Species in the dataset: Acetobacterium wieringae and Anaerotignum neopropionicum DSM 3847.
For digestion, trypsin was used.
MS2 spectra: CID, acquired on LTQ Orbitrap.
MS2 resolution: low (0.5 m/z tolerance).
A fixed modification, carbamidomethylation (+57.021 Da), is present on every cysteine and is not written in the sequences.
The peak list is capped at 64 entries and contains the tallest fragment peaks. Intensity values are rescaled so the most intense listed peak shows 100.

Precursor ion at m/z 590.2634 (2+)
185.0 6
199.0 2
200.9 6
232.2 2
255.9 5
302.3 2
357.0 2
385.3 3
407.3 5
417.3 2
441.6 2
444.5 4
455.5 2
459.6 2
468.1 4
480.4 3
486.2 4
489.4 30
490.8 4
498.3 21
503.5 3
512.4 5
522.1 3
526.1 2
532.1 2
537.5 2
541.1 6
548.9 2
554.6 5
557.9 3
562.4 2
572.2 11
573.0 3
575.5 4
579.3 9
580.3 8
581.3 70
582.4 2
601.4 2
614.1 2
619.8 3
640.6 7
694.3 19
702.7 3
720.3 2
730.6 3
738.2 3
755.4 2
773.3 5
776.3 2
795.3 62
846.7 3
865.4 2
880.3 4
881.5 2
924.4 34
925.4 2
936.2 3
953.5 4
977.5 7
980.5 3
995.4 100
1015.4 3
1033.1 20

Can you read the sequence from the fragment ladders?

Neutral precursor mass: 1178.512 Da, from m/z 590.2634 at charge 2+.

y series read C-terminus first; origin at water plus a proton (19.018):
y 407.3: +388.3 = residues left unassigned
y 522.1: +114.8 = D
y 579.3: +57.2 = G
y 694.3: +115.0 = D
y 795.3: +101.0 = T
y 924.4: +129.1 = E
y 995.4: +71.0 = A
Remainder from the last y ion to MH+: 184.1 = possibly A + L/I, or P + S

The b ladder begins at 1.007 (a proton) and is read from the N-terminus:
b2 185.0: +184.0 = possibly A + L/I, or P + S
b4 385.3: +200.3 = possibly A + E, or L/I + S, or T + V
b5 486.2: +100.9 = T
b6 601.4: +115.2 = D
b8 773.3: +171.9 = possibly A + T, or D + G
b10 1033.1: +259.8 = possibly E + M, or F + L/I, or L/I + M(+15.99), or P + Y
Spacing between the final b ion and MH+ minus water: 128.4 = K/Q

From these steps alone: [gap 184.0]AETDGD[gap 259.8](K/Q).

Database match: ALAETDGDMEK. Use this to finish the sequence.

184.0: AL, 184.121 by calculation
259.8: ME, 260.083 by calculation
The whole peptide comes to 1178.513 Da, against 1178.512 measured.

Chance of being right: 99%
Fragment matches: b2 = 185.0 | b4 = 385.3 | y3 = 407.3 | b5-H2O = 468.1 | b5 = 486.2 | y9-H2O++ = 489.4 | y9++ = 498.3 | y4 = 522.1 | y5 = 579.3 | parent-H2O++ = 581.3 | b6 = 601.4 | y6 = 694.3 | b8-H2O = 755.4 | b8 = 773.3 | y7 = 795.3 | y8 = 924.4 | y8 isotope = 925.4 | y9 = 995.4 | b10-H2O = 1015.4 | b10 = 1033.1